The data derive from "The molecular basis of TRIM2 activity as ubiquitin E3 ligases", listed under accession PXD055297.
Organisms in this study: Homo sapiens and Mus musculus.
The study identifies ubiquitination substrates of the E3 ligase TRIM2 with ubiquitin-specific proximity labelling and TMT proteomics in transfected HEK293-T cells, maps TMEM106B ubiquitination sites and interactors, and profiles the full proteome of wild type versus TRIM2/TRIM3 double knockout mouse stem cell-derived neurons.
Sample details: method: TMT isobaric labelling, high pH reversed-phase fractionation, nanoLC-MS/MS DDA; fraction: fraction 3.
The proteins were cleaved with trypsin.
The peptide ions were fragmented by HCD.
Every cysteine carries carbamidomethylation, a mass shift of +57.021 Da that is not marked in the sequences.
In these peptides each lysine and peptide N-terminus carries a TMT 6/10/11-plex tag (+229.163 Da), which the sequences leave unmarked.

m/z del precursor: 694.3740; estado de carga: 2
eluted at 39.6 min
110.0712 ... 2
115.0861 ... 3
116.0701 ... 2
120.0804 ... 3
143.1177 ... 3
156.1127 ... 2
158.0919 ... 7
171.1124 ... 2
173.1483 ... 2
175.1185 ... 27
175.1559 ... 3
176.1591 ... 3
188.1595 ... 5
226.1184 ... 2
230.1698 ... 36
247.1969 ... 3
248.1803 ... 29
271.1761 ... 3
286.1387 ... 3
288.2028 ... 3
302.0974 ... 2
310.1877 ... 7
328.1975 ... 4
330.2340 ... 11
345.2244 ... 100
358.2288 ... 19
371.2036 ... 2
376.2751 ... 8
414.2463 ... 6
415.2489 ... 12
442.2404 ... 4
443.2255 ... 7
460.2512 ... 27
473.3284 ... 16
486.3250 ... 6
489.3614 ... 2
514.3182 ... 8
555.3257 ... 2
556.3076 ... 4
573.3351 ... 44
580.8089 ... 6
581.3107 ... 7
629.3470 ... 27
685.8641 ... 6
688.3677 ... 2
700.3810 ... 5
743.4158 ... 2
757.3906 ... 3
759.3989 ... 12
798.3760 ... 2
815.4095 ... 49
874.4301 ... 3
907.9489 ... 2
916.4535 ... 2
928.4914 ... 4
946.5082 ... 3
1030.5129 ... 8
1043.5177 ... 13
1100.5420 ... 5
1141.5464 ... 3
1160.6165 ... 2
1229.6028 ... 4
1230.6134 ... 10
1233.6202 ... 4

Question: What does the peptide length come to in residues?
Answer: 11 amino acid residues.

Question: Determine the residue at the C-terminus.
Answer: R, that is, arginine.

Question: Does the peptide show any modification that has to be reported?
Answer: Yes. Modification list: deamidation on N8.

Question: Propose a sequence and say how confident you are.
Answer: QGVDADIN[+0.9840]GLR
Assignment confidence: almost certain
Other contenders: none in contention

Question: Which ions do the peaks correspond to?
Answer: 143.1177 -> int. GL-28, 158.0919 -> y1-17, 171.1124 -> int. GL, 175.1185 -> y1, 230.1698 -> intact tag, 271.1761 -> y2-17, 286.1387 -> int. VDA, 288.2028 -> y2, 302.0974 -> int. DAD, 328.1975 -> y3-17, 330.2340 -> a1, 345.2244 -> y3, 358.2288 -> b1, 415.2489 -> b2, 442.2404 -> y4-18, 443.2255 -> y4-17, 460.2512 -> y4, 486.3250 -> a3, 514.3182 -> b3, 556.3076 -> y5-17, 573.3351 -> y5, 629.3470 -> b4, 685.8641 -> p-17^2, 688.3677 -> y6, 700.3810 -> b5, 759.3989 -> y7, 798.3760 -> b6-17, 815.4095 -> b6, 874.4301 -> y8, 928.4914 -> b7, 1030.5129 -> y10, 1043.5177 -> b8, 1100.5420 -> b9

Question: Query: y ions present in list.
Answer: y1, y2, y3, y4, y5, y6, y7, y8 and y10.

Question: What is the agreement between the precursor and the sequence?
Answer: Using the theoretical m/z of 694.3726, one obtains an error of +2.1 ppm.

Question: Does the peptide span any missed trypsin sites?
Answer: No site was missed.